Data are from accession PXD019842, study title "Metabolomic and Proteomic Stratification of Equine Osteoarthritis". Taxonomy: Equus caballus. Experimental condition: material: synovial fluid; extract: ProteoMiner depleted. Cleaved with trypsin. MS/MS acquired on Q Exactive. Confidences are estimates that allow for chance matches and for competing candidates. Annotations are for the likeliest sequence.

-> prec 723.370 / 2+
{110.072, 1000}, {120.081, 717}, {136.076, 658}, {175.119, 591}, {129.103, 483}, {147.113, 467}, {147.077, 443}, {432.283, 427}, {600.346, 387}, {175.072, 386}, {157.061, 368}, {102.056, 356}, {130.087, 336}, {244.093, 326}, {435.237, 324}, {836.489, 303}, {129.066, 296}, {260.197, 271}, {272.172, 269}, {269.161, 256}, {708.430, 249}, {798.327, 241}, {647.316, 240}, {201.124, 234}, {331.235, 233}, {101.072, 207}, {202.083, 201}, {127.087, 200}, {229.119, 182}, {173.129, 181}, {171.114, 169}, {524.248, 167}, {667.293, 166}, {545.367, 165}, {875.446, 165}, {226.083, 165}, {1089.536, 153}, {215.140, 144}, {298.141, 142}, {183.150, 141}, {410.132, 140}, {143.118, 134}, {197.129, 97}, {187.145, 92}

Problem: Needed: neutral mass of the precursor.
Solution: Subtract 1.00728 from the m/z and multiply the result by 2: 1444.725 Da.

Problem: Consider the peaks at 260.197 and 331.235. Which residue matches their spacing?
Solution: The two peaks differ by 71.038; this matches alanine (A), residue mass 71.037.

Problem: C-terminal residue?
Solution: K (lysine).

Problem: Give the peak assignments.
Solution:
- 147.113: y1
- 260.197: y2
- 331.235: y3
- 432.283: y4
- 545.367: y5
- 708.430: y6
- 836.489: y7
- 175.072: b2
- 129.103: y1-H2O
- 130.087: y1-NH3
- 157.061: b2-H2O
- 244.093: b3-H2O
- 147.077: a2
- 187.145: internal IT-CO
- 197.129: internal IT-H2O
- 202.083: internal SN
- 215.140: internal IT
- 101.072: imm Q
- 120.081: imm F
- 136.076: imm Y

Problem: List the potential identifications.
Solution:
  SSSSNFQYITALK (99%)

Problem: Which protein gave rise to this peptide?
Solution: Fibrinogen beta chain (FGB, F6PH38), residues 144 to 156.